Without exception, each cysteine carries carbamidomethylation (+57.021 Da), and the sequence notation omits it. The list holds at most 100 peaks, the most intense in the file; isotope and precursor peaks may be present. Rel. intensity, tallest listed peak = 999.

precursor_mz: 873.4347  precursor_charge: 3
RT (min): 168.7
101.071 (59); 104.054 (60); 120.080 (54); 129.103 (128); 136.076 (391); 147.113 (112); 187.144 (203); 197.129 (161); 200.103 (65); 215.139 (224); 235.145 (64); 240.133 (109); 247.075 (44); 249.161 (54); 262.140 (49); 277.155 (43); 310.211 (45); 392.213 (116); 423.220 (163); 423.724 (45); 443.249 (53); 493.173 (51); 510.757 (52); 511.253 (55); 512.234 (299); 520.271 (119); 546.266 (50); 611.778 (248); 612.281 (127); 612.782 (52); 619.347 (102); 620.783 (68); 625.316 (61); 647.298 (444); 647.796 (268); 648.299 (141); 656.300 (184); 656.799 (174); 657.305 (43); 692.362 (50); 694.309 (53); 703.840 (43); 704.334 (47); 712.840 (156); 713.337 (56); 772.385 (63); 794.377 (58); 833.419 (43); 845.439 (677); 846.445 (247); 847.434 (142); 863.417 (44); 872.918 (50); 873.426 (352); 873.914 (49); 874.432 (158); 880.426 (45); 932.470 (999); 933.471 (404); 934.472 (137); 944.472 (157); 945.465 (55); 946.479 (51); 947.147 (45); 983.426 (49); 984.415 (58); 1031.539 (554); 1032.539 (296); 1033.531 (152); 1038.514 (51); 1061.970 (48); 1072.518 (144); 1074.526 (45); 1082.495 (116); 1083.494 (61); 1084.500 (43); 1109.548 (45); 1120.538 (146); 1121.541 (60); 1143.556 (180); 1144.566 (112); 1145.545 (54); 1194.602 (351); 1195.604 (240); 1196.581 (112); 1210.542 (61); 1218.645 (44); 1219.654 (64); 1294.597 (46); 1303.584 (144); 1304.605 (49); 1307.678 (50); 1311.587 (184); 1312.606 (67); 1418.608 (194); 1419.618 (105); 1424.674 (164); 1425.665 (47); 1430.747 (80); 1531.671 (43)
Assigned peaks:
mz,ion
932.470,y9
845.439,y8
1031.539,y10
647.298,b14-H2O(2+)
933.471,y9 13C
136.076,Y immonium
873.426,precursor(3+)
1194.602,y11
1032.539,y10 13C
647.796,b14-H2O(2+) 13C
611.778,b13-H2O(2+)
846.445,y8 13C
1195.604,y11 13C
215.139,internal LT
187.144,internal LT-CO
656.300,b14(2+)
1311.587,b14
656.799,b14(2+) 13C
1424.674,b15
423.220,y8(2+)
197.129,internal LT-H2O
712.840,b15(2+)
648.299,b14-H2O(2+) 13C2
934.472,y9 13C2
129.103,y1-H2O
612.281,b13-H2O(2+) 13C
520.271,y5
392.213,y4
1082.495,b11
147.113,y1
619.347,y6
620.783,b13(2+)
1083.494,b11 13C
104.054,M immonium
101.071,Q immonium
794.377,b16(2+)
713.337,b15(2+) 13C
511.253,internal PEVQG
249.161,internal LY-CO
694.309,b7
612.782,b13-H2O(2+) 13C2
1307.678,y12
983.426,b10
423.724,y8(2+) 13C
703.840,b15-H2O(2+)
657.305,b14(2+) 13C2
277.155,internal LY
1084.500,b11 13C2
Proposed peptide: SDPSGHLTGMVGTALYVSPEVQGSTK, confident
Modifications: none | Formula: C112H180N30O40S | Precursor error: +4.9 ppm | Bonds covered: 13 of 25 | From protein: eIF-2-alpha kinase GCN2 (EIF2AK4, Q9P2K8) | Location: 892-917 | Taxon: Homo sapiens | Observed mass: 2617.282 Da | Residues whose order the peaks leave open: S1-L7, T8-M10, G12-T13, P19-E20, G23-T25

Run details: The biological source of the sample is Homo sapiens. For digestion, trypsin was used. Fragmentation = HCD.